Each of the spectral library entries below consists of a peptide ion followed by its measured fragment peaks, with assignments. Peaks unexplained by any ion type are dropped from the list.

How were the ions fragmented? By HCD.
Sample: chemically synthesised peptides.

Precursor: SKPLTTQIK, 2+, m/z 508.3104
'800.487','999' y7+;
'216.134','551' b2+;
'400.747','335' y7++;
'129.102','307' y1-H2O+;
'198.124','82' b2-H2O+;
'499.308','43' p-H2O++;
'590.351','29' y5+;
'703.433','19' y6+;
'464.795','16' y8++;
'147.113','16' y1+;
'869.506','15' b8+;
'199.108','13' b2-NH3+;
'654.381','11' PLTTQI internal
Posterior probability: 99%

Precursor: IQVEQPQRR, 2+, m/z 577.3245
'568.814','999' p-NH3++;
'342.699','590' y5++;
'242.150','362' b2+;
'175.119','299' y1+;
'979.529','254' b8+;
'895.474','222' y7-NH3+;
'539.303','166' y4-NH3+;
'796.402','139' y6-NH3+;
'684.385','137' y5+;
'568.319','120' p-H2O++;
'470.259','107' b4+;
'341.218','105' b3+;
'520.782','93' y8++;
'667.363','88' y5-NH3+;
'456.753','85' y7++;
'512.271','79' y8-NH3++;
'598.320','78' b5+;
'407.219','64' y6++;
'912.503','60' y7+;
'225.123','55' b2-NH3+;
'813.426','29' y6+;
'382.219','27' PQR internal;
'112.087','27' Imm-R-NH3
Posterior probability: 99%

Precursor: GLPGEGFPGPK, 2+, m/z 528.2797
'443.227','999' y9++;
'885.446','65' y9+;
'788.394','63' y8+;
'143.118','39' a2+;
'602.329','27' y6+;
'731.372','23' y7+;
'398.239','16' y4+;
'171.113','15' b2+;
'284.124','14' PGE internal;
'155.082','13' PG internal;
'120.081','13' Imm-F
Posterior probability: 99%

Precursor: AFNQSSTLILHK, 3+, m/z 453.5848
'191.117','999' a2+;
'120.081','840' Imm-F;
'898.534','421' y8+;
'570.821','330' y10++;
'243.108','302' NQ internal;
'510.341','259' y4+;
'397.255','255' y3+;
'219.112','224' b2+;
'505.290','220' y9-NH3++;
'284.171','218' y2+;
'811.501','187' y7+;
'562.309','180' y10-NH3++;
'623.423','161' y5+;
'724.469','129' y6+;
'504.794','127' y9-H2O++;
'266.160','86' y2-H2O+;
'644.856','83' y11++ isotope;
'644.355','82' y11++;
'513.799','79' y9++;
'449.771','74' y8++;
'262.118','72' FN internal;
'147.113','71' y1+;
'251.150','69' LH internal;
'635.842','58' y11-NH3++;
'110.071','52' Imm-H;
'330.140','46' NQS internal;
'561.818','42' y10-H2O++;
'430.241','39' y11+++ isotope;
'880.519','38' y8-H2O+;
'429.906','35' y11+++;
'255.673','33' y4++;
'312.215','32' y5++;
'364.233','31' ILH internal;
'333.156','29' b3+;
'130.086','28' y1-NH3+;
'379.244','27' y3-H2O+;
'362.739','26' y6++;
'406.257','24' y7++;
'548.243','23' b5+;
'1009.564','22' y9-NH3+;
'129.102','21' y1-H2O+;
'1026.596','20' y9+;
'492.330','20' y4-H2O+;
'390.177','20' FNQ internal;
'461.215','20' b4+;
'312.130','19' NQS-H2O internal;
'215.113','18' NQ-CO internal;
'718.316','16' b7-H2O+;
'234.124','16' FN-CO internal
Posterior probability: 99%